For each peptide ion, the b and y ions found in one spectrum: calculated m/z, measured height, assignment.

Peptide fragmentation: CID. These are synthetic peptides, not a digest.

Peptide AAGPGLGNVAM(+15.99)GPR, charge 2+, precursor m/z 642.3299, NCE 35
1. 272.17 <13> <y2>
2. 297.16 <28> <b4>
3. 329.19 <101> <y3>
4. 354.18 <27> <b5>
5. 409.20 <1> <y8^2>
6. 465.74 <3> <y9^2>
7. 467.26 <287> <b6>
8. 476.23 <80> <y4>
9. 494.26 <6> <y10^2>
10. 524.28 <33> <b7>
11. 542.78 <611> <y11^2>
12. 547.27 <219> <y5>
13. 571.29 <1000> <y12^2>
14. 606.81 <42> <y13^2>
15. 646.33 <10> <y6>
16. 737.39 <65> <b9>
17. 760.38 <97> <y7>
18. 808.43 <29> <b10>
19. 817.40 <743> <y8>
20. 930.48 <61> <y9>
21. 955.47 <58> <b11>
22. 987.50 <26> <y10>
23. 1012.49 <9> <b12>
24. 1084.56 <14> <y11>
25. 1109.54 <1> <b13>
26. 1141.58 <10> <y12>

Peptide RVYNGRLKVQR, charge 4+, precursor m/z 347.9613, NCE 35
1. 152.09 <3> <y2^2>
2. 175.12 <205> <y1>
3. 177.45 <4> <y4^3>
4. 201.63 <237> <y3^2>
5. 210.12 <15> <b3^2>
6. 215.15 <8> <y5^3>
7. 249.47 <5> <b6^3>
8. 256.18 <683> <b2>
9. 265.67 <31> <y4^2>
10. 267.15 <54> <b4^2>
11. 267.18 <54> <y6^3>
12. 286.19 <253> <y7^3>
13. 287.17 <43> <b7^3>
14. 303.18 <1000> <y2>
15. 322.22 <126> <y5^2>
16. 324.20 <130> <y8^3>
17. 362.89 <354> <b9^3>
18. 373.71 <251> <b6^2>
19. 378.56 <105> <y9^3>
20. 400.27 <68> <y6^2>
21. 402.25 <490> <y3>
22. 411.58 <427> <y10^3>
23. 419.24 <393> <b3>
24. 428.78 <482> <y7^2>
25. 430.25 <401> <b7^2>
26. 485.80 <814> <y8^2>
27. 494.30 <890> <b8^2>
28. 530.34 <43> <y4>
29. 533.28 <42> <b4>
30. 543.83 <29> <b9^2>
31. 567.33 <240> <y9^2>
32. 590.30 <20> <b5>
33. 616.86 <142> <y10^2>
34. 643.42 <18> <y5>
35. 746.41 <2> <b6>
36. 799.53 <1> <y6>

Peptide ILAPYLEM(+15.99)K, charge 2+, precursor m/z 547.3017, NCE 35
1. 227.18 <427> <b2>
2. 294.15 <17> <y2>
3. 298.21 <323> <b3>
4. 350.17 <4> <y5^2>
5. 395.27 <3> <b4>
6. 398.70 <88> <y6^2>
7. 423.19 <19> <y3>
8. 434.22 <431> <y7^2>
9. 490.76 <14> <y8^2>
10. 536.27 <9> <y4>
11. 558.33 <5> <b5>
12. 671.41 <19> <b6>
13. 699.34 <18> <y5>
14. 796.39 <1000> <y6>
15. 800.46 <14> <b7>
16. 867.43 <846> <y7>
17. 947.49 <11> <b8>
18. 980.51 <28> <y8>

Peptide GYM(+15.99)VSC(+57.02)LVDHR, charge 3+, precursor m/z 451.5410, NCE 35
1. 156.59 <3> <y2^2>
2. 175.12 <4> <y1>
3. 214.11 <2> <y3^2>
4. 221.09 <59> <b2>
5. 263.64 <5> <y4^2>
6. 312.18 <18> <y2>
7. 320.18 <4> <y5^2>
8. 368.13 <48> <b3>
9. 400.20 <20> <y6^2>
10. 427.20 <22> <y3>
11. 443.71 <142> <y7^2>
12. 467.20 <6> <b4>
13. 493.25 <314> <y8^2>
14. 526.27 <19> <y4>
15. 554.23 <5> <b5>
16. 566.77 <1000> <y9^2>
17. 589.75 <2> <b10^2>
18. 639.36 <5> <y5>
19. 648.30 <4> <y10^2>
20. 714.26 <4> <b6>
21. 799.39 <3> <y6>
22. 827.34 <4> <b7>
23. 886.42 <2> <y7>
24. 926.41 <1> <b8>
25. 1041.44 <1> <b9>

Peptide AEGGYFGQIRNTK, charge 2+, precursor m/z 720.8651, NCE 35
1. 248.16 <22> <y2>
2. 258.11 <19> <b3>
3. 315.13 <8> <b4>
4. 362.20 <59> <y3>
5. 380.23 <8> <y6^2>
6. 408.74 <7> <y7^2>
7. 478.19 <34> <b5>
8. 482.27 <57> <y8^2>
9. 518.30 <208> <y4>
10. 540.27 <3> <b10^2>
11. 563.80 <32> <y9^2>
12. 592.31 <75> <y10^2>
13. 597.29 <31> <b11^2>
14. 620.83 <1000> <y11^2>
15. 625.26 <46> <b6>
16. 631.39 <124> <y5>
17. 647.81 <26> <b12^2>
18. 682.28 <28> <b7>
19. 685.35 <45> <y12^2>
20. 759.45 <62> <y6>
21. 810.34 <33> <b8>
22. 816.47 <378> <y7>
23. 923.43 <25> <b9>
24. 963.54 <335> <y8>
25. 1079.53 <75> <b10>
26. 1126.60 <32> <y9>
27. 1183.62 <11> <y10>
28. 1193.57 <58> <b11>
29. 1240.64 <69> <y11>
30. 1294.62 <47> <b12>
31. 1369.69 <3> <y12>

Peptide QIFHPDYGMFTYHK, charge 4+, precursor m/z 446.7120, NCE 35
1. 147.11 <14> <y1>
2. 183.43 <5> <y4^3>
3. 224.12 <24> <y3^2>
4. 232.46 <1> <y5^3>
5. 242.15 <12> <b2>
6. 274.64 <51> <y4^2>
7. 276.14 <5> <y6^3>
8. 284.17 <25> <y2>
9. 295.14 <2> <y7^3>
10. 348.18 <72> <y5^2>
11. 349.50 <14> <y8^3>
12. 369.68 <2> <b6^2>
13. 387.84 <2> <y9^3>
14. 389.22 <5> <b3>
15. 420.19 <1000> <y10^3>
16. 442.21 <10> <y7^2>
17. 447.24 <27> <y3>
18. 451.21 <1> <b7^2>
19. 465.88 <216> <y11^3>
20. 479.72 <3> <b8^2>
21. 514.90 <580> <y12^3>
22. 523.74 <47> <y8^2>
23. 526.28 <23> <b4>
24. 545.24 <23> <b9^2>
25. 546.58 <104> <b13^3>
26. 548.28 <147> <y4>
27. 552.59 <30> <y13^3>
28. 581.26 <14> <y9^2>
29. 618.78 <5> <b10^2>
30. 623.33 <2> <b5>
31. 629.78 <141> <y10^2>
32. 669.30 <2> <b11^2>
33. 695.35 <51> <y5>
34. 698.31 <10> <y11^2>
35. 738.36 <1> <b6>
36. 771.85 <1> <y12^2>
37. 826.39 <2> <y6>
38. 883.41 <1> <y7>
39. 901.42 <1> <b7>
40. 958.44 <1> <b8>
41. 1046.48 <1> <y8>
42. 1089.48 <1> <b9>
43. 1161.50 <1> <y9>

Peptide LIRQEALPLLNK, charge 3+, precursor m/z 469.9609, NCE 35
1. 147.11 <4> <y1>
2. 187.62 <1> <y3^2>
3. 192.14 <1> <b3^2>
4. 227.18 <15> <b2>
5. 244.17 <5> <y4^2>
6. 256.17 <5> <b4^2>
7. 261.16 <11> <y2>
8. 292.69 <609> <y5^2>
9. 320.69 <14> <b5^2>
10. 349.23 <49> <y6^2>
11. 356.21 <204> <b6^2>
12. 374.24 <41> <y3>
13. 383.28 <17> <b3>
14. 384.75 <9> <y7^2>
15. 412.75 <657> <b7^2>
16. 449.27 <7> <y8^2>
17. 461.28 <45> <b8^2>
18. 487.32 <34> <y4>
19. 511.34 <8> <b4>
20. 513.30 <2> <y9^2>
21. 517.82 <24> <b9^2>
22. 574.36 <16> <b10^2>
23. 584.38 <1000> <y5>
24. 591.35 <103> <y10^2>
25. 631.39 <11> <b11^2>
26. 640.38 <23> <b5>
27. 647.90 <18> <y11^2>
28. 697.46 <62> <y6>
29. 711.41 <317> <b6>
30. 768.50 <11> <y7>
31. 824.50 <237> <b7>
32. 921.55 <1> <b8>
33. 1034.64 <1> <b9>